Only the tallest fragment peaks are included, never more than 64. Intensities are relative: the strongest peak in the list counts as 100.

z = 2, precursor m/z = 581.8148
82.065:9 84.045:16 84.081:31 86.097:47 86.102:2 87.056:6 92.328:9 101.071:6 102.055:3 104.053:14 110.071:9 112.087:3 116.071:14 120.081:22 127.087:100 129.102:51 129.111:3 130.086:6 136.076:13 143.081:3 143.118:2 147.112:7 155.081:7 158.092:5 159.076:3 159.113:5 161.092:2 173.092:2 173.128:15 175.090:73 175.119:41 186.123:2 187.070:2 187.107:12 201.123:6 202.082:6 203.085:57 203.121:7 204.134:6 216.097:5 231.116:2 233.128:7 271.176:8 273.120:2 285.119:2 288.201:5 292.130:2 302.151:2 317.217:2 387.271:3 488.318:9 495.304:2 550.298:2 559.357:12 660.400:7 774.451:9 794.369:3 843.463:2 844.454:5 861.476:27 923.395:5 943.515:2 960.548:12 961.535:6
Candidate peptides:
#1 AMVSNTATVLR: 99%
Error: -2.2 ppm; Explained intensity: 54%; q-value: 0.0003
Peak labels: 175.119 (y1+) | 288.201 (y2+) | 387.271 (y3+) | 488.318 (y4+) | 559.357 (y5+) | 660.400 (y6+) | 774.451 (y7+) | 861.476 (y8+) | 960.548 (y9+) | 203.085 (b2+) | 302.151 (b3+) | 158.092 (y1-NH3+) | 271.176 (y2-NH3+) | 843.463 (y8-H2O+) | 844.454 (y8-NH3+) | 943.515 (y9-NH3+) | 175.090 (a2+) | 155.081 (internal TA-H2O) | 159.113 (internal VS-CO) | 173.092 (internal TA) | 173.128 (internal TV-CO) | 187.107 (internal VS) | 201.123 (internal TV) | 202.082 (internal SN) | 203.121 (internal MV-CO) | 216.097 (internal NT) | 231.116 (internal MV) | 86.097 (imm L/I) | 87.056 (imm N) | 104.053 (imm M) | 112.087 (imm R-NH3)

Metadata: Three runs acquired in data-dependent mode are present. Cleaved with trypsin. Tandem mass spectra were obtained by HCD.